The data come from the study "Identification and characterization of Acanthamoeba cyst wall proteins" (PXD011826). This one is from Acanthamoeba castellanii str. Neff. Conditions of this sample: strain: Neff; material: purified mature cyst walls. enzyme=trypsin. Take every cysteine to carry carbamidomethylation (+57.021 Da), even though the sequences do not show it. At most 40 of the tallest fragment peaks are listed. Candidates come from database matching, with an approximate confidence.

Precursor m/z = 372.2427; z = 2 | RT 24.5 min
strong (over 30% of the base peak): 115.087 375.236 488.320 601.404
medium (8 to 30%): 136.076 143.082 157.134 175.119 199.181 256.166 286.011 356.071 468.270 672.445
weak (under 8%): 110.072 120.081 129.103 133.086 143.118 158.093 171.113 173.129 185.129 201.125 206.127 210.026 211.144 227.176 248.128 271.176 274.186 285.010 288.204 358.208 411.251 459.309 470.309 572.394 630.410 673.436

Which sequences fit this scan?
{"AALLSIR": "high"}

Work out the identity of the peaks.
a(2) 115.087, b(2) 143.082, int(AL-CO) 157.134, y(1)-NH3 158.093, int(LS-CO) 173.129, y(1) 175.119, int(AL) 185.129, int(LL-CO) 199.181, int(LS) 201.125, int(LL) 227.176, b(3) 256.166, y(2)-NH3 271.176, y(2) 288.204, y(3)-NH3 358.208, y(3) 375.236, y(4)-H2O 470.309, y(4) 488.320, y(5) 601.404, y(6) 672.445